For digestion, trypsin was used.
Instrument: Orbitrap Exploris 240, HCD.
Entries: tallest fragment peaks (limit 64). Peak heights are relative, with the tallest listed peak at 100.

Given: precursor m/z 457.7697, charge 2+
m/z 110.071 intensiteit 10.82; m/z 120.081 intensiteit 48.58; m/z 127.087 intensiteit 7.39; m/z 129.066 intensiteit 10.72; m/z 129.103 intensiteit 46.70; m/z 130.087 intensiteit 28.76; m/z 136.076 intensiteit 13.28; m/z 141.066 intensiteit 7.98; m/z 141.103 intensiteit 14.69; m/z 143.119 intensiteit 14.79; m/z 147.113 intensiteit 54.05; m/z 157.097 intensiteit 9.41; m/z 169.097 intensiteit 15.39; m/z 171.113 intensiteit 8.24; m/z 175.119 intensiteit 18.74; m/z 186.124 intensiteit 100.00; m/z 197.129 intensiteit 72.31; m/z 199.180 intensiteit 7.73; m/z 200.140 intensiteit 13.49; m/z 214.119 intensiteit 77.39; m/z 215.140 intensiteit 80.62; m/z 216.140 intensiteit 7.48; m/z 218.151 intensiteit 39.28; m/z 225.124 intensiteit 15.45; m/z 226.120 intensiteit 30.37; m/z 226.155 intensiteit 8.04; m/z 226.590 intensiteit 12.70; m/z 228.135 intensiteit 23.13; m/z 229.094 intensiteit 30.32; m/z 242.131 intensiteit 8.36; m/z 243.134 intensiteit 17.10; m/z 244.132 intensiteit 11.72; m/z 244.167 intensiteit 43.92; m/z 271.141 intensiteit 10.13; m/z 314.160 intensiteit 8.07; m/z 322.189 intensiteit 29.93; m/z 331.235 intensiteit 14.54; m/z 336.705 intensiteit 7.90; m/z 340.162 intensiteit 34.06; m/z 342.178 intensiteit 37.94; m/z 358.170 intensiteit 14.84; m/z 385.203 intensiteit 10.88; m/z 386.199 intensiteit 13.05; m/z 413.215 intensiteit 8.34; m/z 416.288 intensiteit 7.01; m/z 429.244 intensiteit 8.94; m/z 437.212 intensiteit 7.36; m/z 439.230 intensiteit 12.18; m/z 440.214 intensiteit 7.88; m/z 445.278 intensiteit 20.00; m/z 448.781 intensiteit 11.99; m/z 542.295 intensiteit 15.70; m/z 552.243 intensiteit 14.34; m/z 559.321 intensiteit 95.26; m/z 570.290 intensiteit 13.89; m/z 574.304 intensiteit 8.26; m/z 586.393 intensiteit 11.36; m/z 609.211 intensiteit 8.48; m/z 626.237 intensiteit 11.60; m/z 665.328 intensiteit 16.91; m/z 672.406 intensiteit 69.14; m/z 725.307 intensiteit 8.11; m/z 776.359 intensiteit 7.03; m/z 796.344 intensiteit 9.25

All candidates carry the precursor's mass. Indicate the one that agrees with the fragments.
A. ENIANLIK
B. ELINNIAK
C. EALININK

B, ELINNIAK. Count of matched b and y ions: 2 for A, 8 for B and 1 for C.

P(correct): 99%
Explained peaks:
y1-H2O	129.103
y1-NH3	130.087
y1	147.113
y2-H2O	200.140
a2	215.140
y2	218.151
b2-H2O	225.124
b2	243.134
y3	331.235
y6++	336.705
int INN	342.178
int NNIA	413.215
y4	445.278
y5-NH3	542.295
y5	559.321
y6	672.406